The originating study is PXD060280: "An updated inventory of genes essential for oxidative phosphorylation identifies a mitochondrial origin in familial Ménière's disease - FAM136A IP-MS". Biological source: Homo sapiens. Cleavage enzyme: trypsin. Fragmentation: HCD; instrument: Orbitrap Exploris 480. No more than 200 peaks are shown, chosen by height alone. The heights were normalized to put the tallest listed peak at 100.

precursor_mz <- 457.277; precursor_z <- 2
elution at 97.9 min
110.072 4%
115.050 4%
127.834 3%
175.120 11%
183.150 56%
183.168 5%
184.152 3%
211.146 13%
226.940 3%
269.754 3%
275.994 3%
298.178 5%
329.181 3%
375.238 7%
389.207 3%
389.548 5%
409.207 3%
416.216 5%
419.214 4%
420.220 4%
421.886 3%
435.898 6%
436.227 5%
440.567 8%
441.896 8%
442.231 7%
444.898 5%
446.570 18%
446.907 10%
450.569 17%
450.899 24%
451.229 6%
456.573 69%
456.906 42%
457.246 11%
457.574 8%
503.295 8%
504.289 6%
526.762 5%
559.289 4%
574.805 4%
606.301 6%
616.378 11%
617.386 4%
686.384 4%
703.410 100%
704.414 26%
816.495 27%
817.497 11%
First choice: PISLQSIR, probability 0.99
Elemental formula: C40H72N12O12 | Calculated monoisotopic mass: 912.5393 Da | Intensity explained: 48% | Observed mass: 912.539 Da
Peaks accounted for: 175.120 y1, 375.238 y3, 503.295 y4, 616.378 y5, 703.410 y6, 816.495 y7, 211.146 b2, 298.178 b3, 686.384 y6-NH3, 183.150 a2, 329.181 int(SLQ), 416.216 int(SLQS), 184.152 a2 13C, 617.386 y5 13C, 704.414 y6 13C, 817.497 y7 13C